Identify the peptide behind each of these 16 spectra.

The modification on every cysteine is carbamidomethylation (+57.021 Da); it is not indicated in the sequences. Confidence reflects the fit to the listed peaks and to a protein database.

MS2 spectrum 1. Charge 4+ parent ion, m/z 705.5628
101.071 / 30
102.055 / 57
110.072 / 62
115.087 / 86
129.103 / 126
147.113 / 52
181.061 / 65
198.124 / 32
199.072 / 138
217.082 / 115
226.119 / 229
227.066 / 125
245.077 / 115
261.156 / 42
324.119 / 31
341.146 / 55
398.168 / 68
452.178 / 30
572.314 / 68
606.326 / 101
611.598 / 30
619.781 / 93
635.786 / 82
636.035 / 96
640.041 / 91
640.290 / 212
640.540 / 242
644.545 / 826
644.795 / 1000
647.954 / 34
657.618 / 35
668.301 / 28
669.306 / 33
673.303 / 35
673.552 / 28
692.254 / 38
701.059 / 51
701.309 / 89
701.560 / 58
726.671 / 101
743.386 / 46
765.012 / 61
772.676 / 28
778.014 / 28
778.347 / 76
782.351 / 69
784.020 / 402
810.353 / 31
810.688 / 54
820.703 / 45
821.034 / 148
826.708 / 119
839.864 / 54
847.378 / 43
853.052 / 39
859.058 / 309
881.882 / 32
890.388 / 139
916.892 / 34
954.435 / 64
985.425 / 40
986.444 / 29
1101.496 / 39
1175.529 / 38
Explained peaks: 147.113 is y1; 261.156 is y2; 606.326 is y5; 743.386 is y6; 1101.496 is y9; 619.781 is y10++; 782.351 is y13++; 839.864 is y14++; 890.388 is y15++; 954.435 is y16++; 726.671 is y19+++; 765.012 is y20+++; 1175.529 is y21++; 784.020 is y21+++; 826.708 is y22+++; 859.058 is y23+++; 644.545 is y23++++; 673.303 is y24++++; 245.077 is b2; 129.103 is y1-H2O; 881.882 is y15-NH3++; 227.066 is b2-H2O; 324.119 is b3-H2O; 452.178 is b4-H2O; 102.055 is a1; 217.082 is a2; 701.059 is precursor-H2O++++; 701.309 is precursor-NH3++++; 341.146 is int DPQ; 398.168 is int DPQG; 101.071 is imm. Q; 110.072 is imm. H; 644.795 is y23++++ M+1; 673.552 is y24++++ M+1; 701.560 is precursor-NH3++++ M+1
Likeliest peptide: EDPQGDAAQKTDTSHHDQDHPTFNK
Conf.: 0.99
Competing matches: none close

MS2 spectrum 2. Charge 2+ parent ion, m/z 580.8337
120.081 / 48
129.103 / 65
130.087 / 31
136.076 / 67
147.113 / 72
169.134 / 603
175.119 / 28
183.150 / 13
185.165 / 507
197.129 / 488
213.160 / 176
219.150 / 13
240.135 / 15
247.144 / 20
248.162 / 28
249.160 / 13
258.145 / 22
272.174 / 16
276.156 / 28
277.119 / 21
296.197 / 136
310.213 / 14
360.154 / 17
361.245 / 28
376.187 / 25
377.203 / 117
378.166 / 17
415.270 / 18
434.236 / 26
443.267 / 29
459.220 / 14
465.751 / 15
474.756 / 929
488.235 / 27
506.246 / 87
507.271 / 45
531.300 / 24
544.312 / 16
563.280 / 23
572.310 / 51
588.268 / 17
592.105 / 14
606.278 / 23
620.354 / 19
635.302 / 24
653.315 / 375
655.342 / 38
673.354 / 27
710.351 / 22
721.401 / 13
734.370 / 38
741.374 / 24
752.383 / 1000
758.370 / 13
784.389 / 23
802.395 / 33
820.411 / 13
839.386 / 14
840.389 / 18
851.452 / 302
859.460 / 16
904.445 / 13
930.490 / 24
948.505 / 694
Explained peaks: 147.113 is y1; 276.156 is y2; 377.203 is y3; 506.246 is y4; 653.315 is y5; 752.383 is y6; 851.452 is y7; 948.505 is y8; 474.756 is y8++; 531.300 is y9++; 213.160 is b2; 310.213 is b3; 129.103 is y1-H2O; 130.087 is y1-NH3; 258.145 is y2-H2O; 488.235 is y4-H2O; 635.302 is y5-H2O; 734.370 is y6-H2O; 930.490 is y8-H2O; 465.751 is y8-H2O++; 185.165 is a2; 169.134 is int PV-CO; 197.129 is int PV; 219.150 is int VF-CO; 247.144 is int VF; 277.119 is int FE; 296.197 is int PVV; 360.154 is int FET-H2O; 376.187 is int VFE; 378.166 is int FET; 443.267 is int PVVF; 572.310 is int PVVFE; 673.354 is int PVVFET; 120.081 is imm. F
Likeliest peptide: VLPVVFETEK
Conf.: 0.99
Competing matches: none close

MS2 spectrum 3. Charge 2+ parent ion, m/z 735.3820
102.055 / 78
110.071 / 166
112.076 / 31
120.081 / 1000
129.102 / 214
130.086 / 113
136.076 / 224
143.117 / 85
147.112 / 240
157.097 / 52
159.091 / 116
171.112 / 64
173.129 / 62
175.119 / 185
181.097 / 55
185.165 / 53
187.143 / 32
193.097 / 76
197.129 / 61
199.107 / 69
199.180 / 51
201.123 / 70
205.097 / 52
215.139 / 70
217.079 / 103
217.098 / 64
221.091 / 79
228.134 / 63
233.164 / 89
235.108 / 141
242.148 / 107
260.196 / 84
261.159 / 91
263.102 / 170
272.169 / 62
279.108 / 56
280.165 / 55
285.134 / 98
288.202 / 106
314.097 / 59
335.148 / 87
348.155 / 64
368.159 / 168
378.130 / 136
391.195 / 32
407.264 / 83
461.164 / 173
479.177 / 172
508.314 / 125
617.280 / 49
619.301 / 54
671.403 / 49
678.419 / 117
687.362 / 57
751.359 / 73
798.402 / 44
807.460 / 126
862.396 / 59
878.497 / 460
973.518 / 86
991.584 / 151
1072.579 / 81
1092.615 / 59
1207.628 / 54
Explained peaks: 147.112 is y1; 260.196 is y2; 407.264 is y3; 508.314 is y4; 678.419 is y6; 807.460 is y7; 878.497 is y8; 991.584 is y9; 263.102 is b2; 378.130 is b3; 479.177 is b4; 129.102 is y1-H2O; 130.086 is y1-NH3; 461.164 is b4-H2O; 235.108 is a2; 143.117 is int GI-CO; 171.112 is int GI; 187.143 is int TI-CO; 197.129 is int TI-H2O; 215.139 is int TI; 217.079 is int DT; 233.164 is int FI-CO; 261.159 is int FI; 102.055 is imm. E; 120.081 is imm. F
Likeliest peptide: FDDTIAEGITFIK
Conf.: 0.99
Competing matches: none close

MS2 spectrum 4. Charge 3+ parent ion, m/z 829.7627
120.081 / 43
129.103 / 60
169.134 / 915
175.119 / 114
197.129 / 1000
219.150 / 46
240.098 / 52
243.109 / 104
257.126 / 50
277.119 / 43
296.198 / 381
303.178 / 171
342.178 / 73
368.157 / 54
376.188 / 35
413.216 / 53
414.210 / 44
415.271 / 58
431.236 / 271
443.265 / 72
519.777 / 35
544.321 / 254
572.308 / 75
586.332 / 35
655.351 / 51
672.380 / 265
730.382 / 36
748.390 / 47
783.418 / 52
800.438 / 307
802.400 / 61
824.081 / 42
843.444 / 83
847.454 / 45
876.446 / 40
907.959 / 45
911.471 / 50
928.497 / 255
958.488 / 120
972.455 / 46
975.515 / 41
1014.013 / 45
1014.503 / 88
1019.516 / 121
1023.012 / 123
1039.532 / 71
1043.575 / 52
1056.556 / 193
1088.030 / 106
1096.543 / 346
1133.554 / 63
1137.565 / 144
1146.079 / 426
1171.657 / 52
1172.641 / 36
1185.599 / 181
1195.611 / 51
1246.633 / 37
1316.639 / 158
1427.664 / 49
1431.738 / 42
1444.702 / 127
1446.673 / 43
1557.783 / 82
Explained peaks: 175.119 is y1; 303.178 is y2; 431.236 is y3; 544.321 is y4; 672.380 is y5; 800.438 is y6; 928.497 is y7; 1056.556 is y8; 1185.599 is y9; 1316.639 is y10; 1444.702 is y11; 1557.783 is y12; 843.444 is y13++; 907.959 is y14++; 958.488 is y15++; 1023.012 is y16++; 1096.543 is y17++; 1146.079 is y18++; 1195.611 is y19++; 197.129 is b2; 296.198 is b3; 443.265 is b4; 572.308 is b5; 802.400 is b7; 1043.575 is b9; 414.210 is y3-NH3; 783.418 is y6-NH3; 911.471 is y7-NH3; 1039.532 is y8-NH3; 1427.664 is y11-NH3; 1014.013 is y16-H2O++; 1014.503 is y16-NH3++; 1088.030 is y17-NH3++; 1137.565 is y18-NH3++; 655.351 is b6-H2O; 169.134 is a2; 415.271 is a4; 824.081 is precursor-NH3+++; 257.126 is int QQ; 277.119 is int FE; 376.188 is int VFE; 120.081 is imm. F
Likeliest peptide: PVVFETEKLQMEQQQQLQQR
Conf.: 0.99
Competing matches: none close

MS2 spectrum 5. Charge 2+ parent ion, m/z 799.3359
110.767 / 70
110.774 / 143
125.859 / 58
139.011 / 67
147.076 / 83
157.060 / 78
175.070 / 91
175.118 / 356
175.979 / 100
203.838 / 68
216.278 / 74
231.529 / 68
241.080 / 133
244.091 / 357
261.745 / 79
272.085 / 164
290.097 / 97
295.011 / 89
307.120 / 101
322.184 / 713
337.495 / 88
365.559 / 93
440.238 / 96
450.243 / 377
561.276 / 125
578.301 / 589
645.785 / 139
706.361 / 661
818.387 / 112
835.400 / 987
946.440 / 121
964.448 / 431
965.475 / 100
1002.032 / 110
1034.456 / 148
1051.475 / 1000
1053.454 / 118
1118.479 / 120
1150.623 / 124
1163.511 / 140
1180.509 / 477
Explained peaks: 175.118 is y1; 322.184 is y2; 450.243 is y3; 578.301 is y4; 706.361 is y5; 835.400 is y6; 964.448 is y7; 1051.475 is y8; 1180.509 is y9; 175.070 is b2; 290.097 is b3; 561.276 is y4-NH3; 946.440 is y7-H2O; 1034.456 is y8-NH3; 645.785 is y10-H2O++; 157.060 is b2-H2O; 272.085 is b3-H2O; 147.076 is a2; 244.091 is int DQ
Likeliest peptide: SSDQESEEQQQFR
Conf.: 0.99
Competing matches: none close

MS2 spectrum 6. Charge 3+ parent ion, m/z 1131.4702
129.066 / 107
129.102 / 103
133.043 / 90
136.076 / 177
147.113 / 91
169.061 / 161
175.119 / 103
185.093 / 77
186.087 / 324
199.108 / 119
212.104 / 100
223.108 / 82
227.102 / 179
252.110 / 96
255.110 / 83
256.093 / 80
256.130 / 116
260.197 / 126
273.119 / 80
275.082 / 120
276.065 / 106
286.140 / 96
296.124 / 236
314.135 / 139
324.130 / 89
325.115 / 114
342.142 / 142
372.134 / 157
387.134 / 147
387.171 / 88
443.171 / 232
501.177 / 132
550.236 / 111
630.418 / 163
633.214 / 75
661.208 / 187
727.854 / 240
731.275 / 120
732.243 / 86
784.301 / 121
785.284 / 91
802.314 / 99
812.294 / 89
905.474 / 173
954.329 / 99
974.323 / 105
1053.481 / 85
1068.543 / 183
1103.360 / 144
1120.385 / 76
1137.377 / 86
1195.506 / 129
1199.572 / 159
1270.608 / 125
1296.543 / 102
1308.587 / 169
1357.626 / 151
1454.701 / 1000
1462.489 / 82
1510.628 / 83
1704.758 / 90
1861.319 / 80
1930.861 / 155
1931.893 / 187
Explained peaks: 147.113 is y1; 260.197 is y2; 630.418 is y5; 905.474 is y7; 1068.543 is y8; 1199.572 is y9; 1270.608 is y10; 1357.626 is y11; 1454.701 is y12; 727.854 is y12++; 1930.861 is y16; 186.087 is b2; 273.119 is b3; 731.275 is b7; 802.314 is b8; 1462.489 is b13; 129.102 is y1-H2O; 169.061 is b2-NH3; 255.110 is b3-H2O; 256.093 is b3-NH3; 342.142 is b4-H2O; 784.301 is b8-H2O; 785.284 is b8-NH3; 185.093 is int SP; 199.108 is int PE-CO; 212.104 is int PN; 227.102 is int PE; 256.130 is int PSA; 275.082 is int NC; 276.065 is int CD; 296.124 is int PES-H2O; 314.135 is int PES; 372.134 is int PNC; 387.134 is int PEC; 387.171 is int PSAM; 443.171 is int PNCA; 501.177 is int PECN; 550.236 is int PSAMY; 661.208 is int PECNC; 133.043 is imm. C(cam); 136.076 is imm. Y
Likeliest peptide: GQSSPNCAPECNCPESYPSAMYCDELKLK
Conf.: 0.99
Competing matches: none close

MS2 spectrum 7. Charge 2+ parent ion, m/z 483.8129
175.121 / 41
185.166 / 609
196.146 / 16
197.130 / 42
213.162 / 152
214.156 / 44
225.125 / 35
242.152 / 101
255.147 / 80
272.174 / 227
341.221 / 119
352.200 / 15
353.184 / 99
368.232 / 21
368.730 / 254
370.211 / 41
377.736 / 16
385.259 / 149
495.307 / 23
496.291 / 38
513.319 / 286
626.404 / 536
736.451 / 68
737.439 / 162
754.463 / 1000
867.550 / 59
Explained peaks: 175.121 is y1; 272.174 is y2; 385.259 is y3; 513.319 is y4; 626.404 is y5; 754.463 is y6; 377.736 is y6++; 867.550 is y7; 213.162 is b2; 341.221 is b3; 255.147 is y2-NH3; 368.232 is y3-NH3; 495.307 is y4-H2O; 496.291 is y4-NH3; 737.439 is y6-NH3; 185.166 is a2; 214.156 is int IQ-CO; 242.152 is int IQ; 370.211 is int QLQ
Likeliest peptide: VIQLQLPR
Conf.: 0.99
Competing matches: none close

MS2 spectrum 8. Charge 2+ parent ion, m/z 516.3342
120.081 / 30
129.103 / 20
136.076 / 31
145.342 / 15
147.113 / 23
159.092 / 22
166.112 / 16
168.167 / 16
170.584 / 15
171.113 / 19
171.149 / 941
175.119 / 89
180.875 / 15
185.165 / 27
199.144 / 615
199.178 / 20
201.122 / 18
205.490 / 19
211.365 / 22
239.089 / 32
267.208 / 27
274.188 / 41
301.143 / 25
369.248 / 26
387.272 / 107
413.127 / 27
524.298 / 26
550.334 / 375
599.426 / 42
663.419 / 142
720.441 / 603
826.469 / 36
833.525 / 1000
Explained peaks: 175.119 is y1; 274.188 is y2; 387.272 is y3; 550.334 is y4; 663.419 is y5; 720.441 is y6; 833.525 is y7; 199.144 is b2; 369.248 is b4; 171.149 is a2; 171.113 is int LG; 136.076 is imm. Y
Likeliest peptide: VVLGLYIVR
Conf.: 0.99
Competing matches: none close

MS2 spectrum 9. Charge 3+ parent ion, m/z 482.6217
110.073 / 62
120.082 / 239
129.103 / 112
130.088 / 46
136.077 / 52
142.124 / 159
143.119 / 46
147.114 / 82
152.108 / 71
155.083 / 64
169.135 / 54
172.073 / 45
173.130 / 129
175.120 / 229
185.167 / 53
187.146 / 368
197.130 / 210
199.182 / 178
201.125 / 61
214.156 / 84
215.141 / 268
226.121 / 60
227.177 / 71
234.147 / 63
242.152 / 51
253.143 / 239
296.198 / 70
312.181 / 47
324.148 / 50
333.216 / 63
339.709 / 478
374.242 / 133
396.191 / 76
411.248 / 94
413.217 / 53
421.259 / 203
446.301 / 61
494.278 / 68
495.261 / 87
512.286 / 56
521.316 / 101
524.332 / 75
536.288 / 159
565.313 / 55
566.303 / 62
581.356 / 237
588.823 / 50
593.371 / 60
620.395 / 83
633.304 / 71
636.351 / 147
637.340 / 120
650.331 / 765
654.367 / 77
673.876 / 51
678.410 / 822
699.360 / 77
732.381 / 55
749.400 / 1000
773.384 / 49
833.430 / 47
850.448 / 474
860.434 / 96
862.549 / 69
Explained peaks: 175.120 is y1; 421.259 is y3; 536.288 is y4; 650.331 is y5; 749.400 is y6; 850.448 is y7; 242.152 is b2; 633.304 is y5-NH3; 833.430 is y7-NH3; 143.119 is a1; 214.156 is a2; 120.082 is imm. F
Likeliest peptide: (ac)-KAIKLTVNDFVR
Conf.: 0.95
Competing matches: none close

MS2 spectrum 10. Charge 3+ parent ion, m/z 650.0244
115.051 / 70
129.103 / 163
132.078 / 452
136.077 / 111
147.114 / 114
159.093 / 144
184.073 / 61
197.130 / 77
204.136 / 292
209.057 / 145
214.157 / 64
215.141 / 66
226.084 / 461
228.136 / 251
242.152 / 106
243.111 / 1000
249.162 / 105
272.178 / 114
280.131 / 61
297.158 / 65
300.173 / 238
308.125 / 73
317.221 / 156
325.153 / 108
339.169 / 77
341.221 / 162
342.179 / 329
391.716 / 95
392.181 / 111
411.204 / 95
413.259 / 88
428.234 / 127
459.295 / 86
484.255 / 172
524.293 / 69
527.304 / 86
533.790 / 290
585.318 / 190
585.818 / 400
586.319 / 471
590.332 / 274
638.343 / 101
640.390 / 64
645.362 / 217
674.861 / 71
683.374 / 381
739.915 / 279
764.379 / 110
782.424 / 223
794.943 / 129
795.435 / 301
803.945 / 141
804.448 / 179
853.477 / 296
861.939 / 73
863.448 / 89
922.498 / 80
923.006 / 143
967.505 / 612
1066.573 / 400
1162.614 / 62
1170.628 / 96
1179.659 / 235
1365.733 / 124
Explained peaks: 147.114 is y1; 204.136 is y2; 317.221 is y3; 459.295 is y5; 645.362 is y7; 782.424 is y8; 391.716 is y8++; 967.505 is y10; 484.255 is y10++; 1066.573 is y11; 533.790 is y11++; 1179.659 is y12; 590.332 is y12++; 1365.733 is y13; 683.374 is y13++; 739.915 is y14++; 803.945 is y15++; 853.477 is y16++; 243.111 is b2; 342.179 is b3; 129.103 is y1-H2O; 674.861 is y13-NH3++; 794.943 is y15-H2O++; 795.435 is y15-NH3++; 226.084 is b2-NH3; 325.153 is b3-NH3; 214.157 is int QL-CO; 228.136 is int QV; 242.152 is int QL; 272.178 is int LW-CO; 300.173 is int LW; 341.221 is int VQL; 413.259 is int LWL; 428.234 is int QLW; 527.304 is int VQLW; 159.093 is imm. W; 804.448 is y15++ M+1
Likeliest peptide: NQVQLWLVGQHGEAALGK
Conf.: 0.99
Competing matches: none close

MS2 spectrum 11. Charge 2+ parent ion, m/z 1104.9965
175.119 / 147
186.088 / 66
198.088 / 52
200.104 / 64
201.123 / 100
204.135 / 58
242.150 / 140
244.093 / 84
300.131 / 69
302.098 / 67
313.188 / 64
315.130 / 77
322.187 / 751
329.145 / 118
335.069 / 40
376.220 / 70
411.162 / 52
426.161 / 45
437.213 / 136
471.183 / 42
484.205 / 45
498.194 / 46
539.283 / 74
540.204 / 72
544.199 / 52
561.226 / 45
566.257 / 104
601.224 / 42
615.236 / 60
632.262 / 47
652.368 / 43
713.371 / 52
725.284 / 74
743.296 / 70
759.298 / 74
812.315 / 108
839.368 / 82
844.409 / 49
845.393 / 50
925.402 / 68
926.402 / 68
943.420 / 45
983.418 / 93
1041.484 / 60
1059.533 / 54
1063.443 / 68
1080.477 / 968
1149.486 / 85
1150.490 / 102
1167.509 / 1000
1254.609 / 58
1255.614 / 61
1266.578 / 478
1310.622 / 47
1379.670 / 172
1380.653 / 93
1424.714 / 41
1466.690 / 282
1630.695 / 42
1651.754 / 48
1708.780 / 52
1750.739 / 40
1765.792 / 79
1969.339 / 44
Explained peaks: 175.119 is y1; 322.187 is y2; 437.213 is y3; 566.257 is y4; 839.368 is y6; 926.402 is y7; 983.418 is y8; 1080.477 is y9; 1167.509 is y10; 1266.578 is y11; 1379.670 is y12; 1466.690 is y13; 1651.754 is y15; 1708.780 is y16; 200.104 is b3; 315.130 is b4; 615.236 is b8; 743.296 is b9; 943.420 is b11; 1063.443 is y9-NH3; 1149.486 is y10-H2O; 1150.490 is y10-NH3; 426.161 is b5-H2O; 540.204 is b7-H2O; 725.284 is b9-H2O; 812.315 is b10-H2O; 925.402 is b11-H2O; 186.088 is int GQ; 201.123 is int SL; 244.093 is int AGD; 300.131 is int GGGQ; 302.098 is int GDE; 329.145 is int SPGS
Likeliest peptide: AAGDEGGGQSLVSPGSCLEDFR
Conf.: 0.99
Competing matches: none close

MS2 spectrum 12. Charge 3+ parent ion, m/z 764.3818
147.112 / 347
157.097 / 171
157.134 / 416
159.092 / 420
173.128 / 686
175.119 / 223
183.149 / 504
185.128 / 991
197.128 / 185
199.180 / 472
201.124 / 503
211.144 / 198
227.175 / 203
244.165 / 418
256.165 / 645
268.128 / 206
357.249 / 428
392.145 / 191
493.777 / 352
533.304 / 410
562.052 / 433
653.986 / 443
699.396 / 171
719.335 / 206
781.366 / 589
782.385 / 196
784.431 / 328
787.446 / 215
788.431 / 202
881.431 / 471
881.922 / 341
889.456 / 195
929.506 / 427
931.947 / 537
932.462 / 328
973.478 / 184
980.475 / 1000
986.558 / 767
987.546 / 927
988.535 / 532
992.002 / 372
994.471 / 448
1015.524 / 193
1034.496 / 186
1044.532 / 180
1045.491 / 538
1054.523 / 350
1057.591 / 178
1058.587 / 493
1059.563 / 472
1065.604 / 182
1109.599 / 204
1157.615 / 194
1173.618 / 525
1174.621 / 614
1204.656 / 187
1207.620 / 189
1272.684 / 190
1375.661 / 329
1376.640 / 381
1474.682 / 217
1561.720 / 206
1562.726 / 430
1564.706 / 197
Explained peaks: 147.112 is y1; 357.249 is y3; 1474.682 is y12; 1561.720 is y13; 781.366 is y13++; 881.431 is y15++; 931.947 is y16++; 980.475 is y17++; 653.986 is y17+++; 185.128 is b2; 1045.491 is y18-NH3++; 157.134 is a2
Likeliest peptide: IAFPTSISVNNCVCHFSPLK
Conf.: 0.90
Competing matches: none close

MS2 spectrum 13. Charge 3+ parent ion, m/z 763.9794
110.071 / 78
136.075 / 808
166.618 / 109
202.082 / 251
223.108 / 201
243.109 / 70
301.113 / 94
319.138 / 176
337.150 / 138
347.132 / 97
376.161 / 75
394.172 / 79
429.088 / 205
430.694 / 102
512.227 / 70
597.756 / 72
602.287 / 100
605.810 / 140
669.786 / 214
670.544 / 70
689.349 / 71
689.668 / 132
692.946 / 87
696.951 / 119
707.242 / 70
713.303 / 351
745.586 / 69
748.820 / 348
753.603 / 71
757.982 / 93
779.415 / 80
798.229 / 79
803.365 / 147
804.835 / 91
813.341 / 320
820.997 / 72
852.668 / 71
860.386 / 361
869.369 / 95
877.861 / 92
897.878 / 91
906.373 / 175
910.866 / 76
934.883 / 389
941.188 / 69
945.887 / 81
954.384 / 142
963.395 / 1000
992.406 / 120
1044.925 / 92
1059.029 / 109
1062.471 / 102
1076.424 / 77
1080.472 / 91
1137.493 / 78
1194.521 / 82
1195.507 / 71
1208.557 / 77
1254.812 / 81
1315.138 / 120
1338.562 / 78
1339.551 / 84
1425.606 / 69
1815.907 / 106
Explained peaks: 243.109 is y2; 602.287 is y6; 803.365 is y9; 860.386 is y10; 430.694 is y10++; 512.227 is y11++; 1080.472 is y12; 1137.493 is y13; 1194.521 is y14; 597.756 is y14++; 1338.562 is y16; 669.786 is y16++; 1425.606 is y17; 713.303 is y17++; 748.820 is y18++; 813.341 is y19++; 877.861 is y20++; 906.373 is y21++; 934.883 is y22++; 963.395 is y23++; 1044.925 is y24++; 696.951 is y24+++; 202.082 is b3; 804.835 is y19-NH3++; 954.384 is y23-H2O++; 347.132 is b4-H2O; 757.982 is precursor-H2O+++; 301.113 is int GGGE; 110.071 is imm. H; 136.075 is imm. Y
Likeliest peptide: GGSYGGGEEASGSGGGYGGGSGKSSHS
Conf.: 0.99
Competing matches: none close

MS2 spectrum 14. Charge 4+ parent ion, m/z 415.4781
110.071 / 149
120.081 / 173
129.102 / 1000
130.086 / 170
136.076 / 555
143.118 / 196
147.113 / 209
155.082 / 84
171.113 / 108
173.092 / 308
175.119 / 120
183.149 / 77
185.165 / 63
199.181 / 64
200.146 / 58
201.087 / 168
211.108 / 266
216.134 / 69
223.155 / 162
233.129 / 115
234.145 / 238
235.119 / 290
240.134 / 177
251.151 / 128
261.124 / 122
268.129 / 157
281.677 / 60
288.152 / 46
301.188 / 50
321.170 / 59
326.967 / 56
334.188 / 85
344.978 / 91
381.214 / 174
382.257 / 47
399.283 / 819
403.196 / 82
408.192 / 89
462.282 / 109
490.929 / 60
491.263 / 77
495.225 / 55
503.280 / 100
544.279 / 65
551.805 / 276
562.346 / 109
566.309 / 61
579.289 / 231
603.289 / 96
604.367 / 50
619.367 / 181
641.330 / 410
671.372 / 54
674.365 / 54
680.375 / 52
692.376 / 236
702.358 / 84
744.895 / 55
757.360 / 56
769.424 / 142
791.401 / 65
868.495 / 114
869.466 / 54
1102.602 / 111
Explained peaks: 147.113 is y1; 234.145 is y2; 381.214 is y3; 544.279 is y4; 641.330 is y5; 321.170 is y5++; 769.424 is y6; 868.495 is y7; 503.280 is y8++; 1102.602 is y9; 551.805 is y9++; 680.375 is y11++; 744.895 is y12++; 171.113 is b2; 791.401 is b7; 129.102 is y1-H2O; 130.086 is y1-NH3; 216.134 is y2-H2O; 671.372 is y11-H2O++; 143.118 is a2; 334.188 is int PHV; 408.192 is int PYF; 462.282 is int KPHV; 495.225 is int PYFS; 110.071 is imm. H; 120.081 is imm. F; 136.076 is imm. Y
Likeliest peptide: VAEEKPHVKPYFSK
Conf.: 0.99
Competing matches: none close

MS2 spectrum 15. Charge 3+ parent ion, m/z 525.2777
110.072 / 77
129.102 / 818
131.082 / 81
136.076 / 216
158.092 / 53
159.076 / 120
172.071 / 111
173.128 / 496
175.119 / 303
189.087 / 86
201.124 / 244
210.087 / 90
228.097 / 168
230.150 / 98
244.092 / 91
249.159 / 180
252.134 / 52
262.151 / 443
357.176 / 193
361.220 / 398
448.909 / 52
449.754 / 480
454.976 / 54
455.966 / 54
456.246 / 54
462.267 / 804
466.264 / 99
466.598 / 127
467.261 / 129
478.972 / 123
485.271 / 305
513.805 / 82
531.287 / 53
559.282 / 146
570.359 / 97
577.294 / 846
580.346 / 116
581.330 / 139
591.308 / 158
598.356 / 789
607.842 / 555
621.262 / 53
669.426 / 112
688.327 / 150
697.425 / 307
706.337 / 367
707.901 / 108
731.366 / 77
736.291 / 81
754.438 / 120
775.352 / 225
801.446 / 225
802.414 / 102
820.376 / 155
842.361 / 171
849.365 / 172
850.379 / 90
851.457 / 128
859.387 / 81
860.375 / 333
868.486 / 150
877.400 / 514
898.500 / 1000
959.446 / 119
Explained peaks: 175.119 is y1; 262.151 is y2; 361.220 is y3; 462.267 is y4; 577.294 is y5; 706.337 is y6; 820.376 is y7; 877.400 is y8; 485.271 is b4; 598.356 is b5; 697.425 is b6; 754.438 is b7; 868.486 is b8; 158.092 is y1-NH3; 559.282 is y5-H2O; 688.327 is y6-H2O; 859.387 is y8-H2O; 860.375 is y8-NH3; 959.446 is y9-NH3; 467.261 is b4-H2O; 580.346 is b5-H2O; 581.330 is b5-NH3; 851.457 is b8-NH3; 570.359 is a5; 669.426 is a6; 172.071 is int GN; 173.128 is int TV-CO; 201.124 is int TV; 244.092 is int NE; 357.176 is int LNE; 456.246 is int NEIV
Likeliest peptide: KLNEIVGNEDTVSR
Conf.: 0.99
Competing matches: none close

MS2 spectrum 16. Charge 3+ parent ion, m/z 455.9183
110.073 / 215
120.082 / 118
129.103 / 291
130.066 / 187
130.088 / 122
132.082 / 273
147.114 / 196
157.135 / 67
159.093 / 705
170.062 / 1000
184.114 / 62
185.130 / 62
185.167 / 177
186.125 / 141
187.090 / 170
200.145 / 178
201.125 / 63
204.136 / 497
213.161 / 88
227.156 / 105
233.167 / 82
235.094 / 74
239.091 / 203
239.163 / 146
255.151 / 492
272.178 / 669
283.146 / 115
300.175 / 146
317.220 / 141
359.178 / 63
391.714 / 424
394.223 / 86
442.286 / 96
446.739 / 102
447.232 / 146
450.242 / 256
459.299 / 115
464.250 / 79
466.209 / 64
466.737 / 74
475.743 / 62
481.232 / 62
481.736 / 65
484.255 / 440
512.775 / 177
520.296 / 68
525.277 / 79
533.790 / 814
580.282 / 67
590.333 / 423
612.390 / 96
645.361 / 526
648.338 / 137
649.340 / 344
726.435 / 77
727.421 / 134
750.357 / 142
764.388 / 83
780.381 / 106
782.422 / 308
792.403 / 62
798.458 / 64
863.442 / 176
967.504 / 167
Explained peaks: 147.114 is y1; 204.136 is y2; 317.220 is y3; 459.299 is y5; 645.361 is y7; 782.422 is y8; 391.714 is y8++; 967.504 is y10; 484.255 is y10++; 533.790 is y11++; 590.333 is y12++; 300.175 is b2; 129.103 is y1-H2O; 130.088 is y1-NH3; 186.125 is y2-H2O; 446.739 is y9-H2O++; 447.232 is y9-NH3++; 475.743 is y10-NH3++; 525.277 is y11-NH3++; 481.232 is b9-NH3++; 272.178 is a2; 450.242 is precursor-NH3+++; 157.135 is int AL-CO; 185.130 is int AL; 185.167 is int LV-CO; 213.161 is int LV; 110.073 is imm. H; 159.093 is imm. W; 481.736 is b9-NH3++ M+1
Likeliest peptide: WLVGQHGEAALGK
Conf.: 0.99
Competing matches: none close

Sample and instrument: Sampled organism(s): Homo sapiens. Fragmentation | HCD.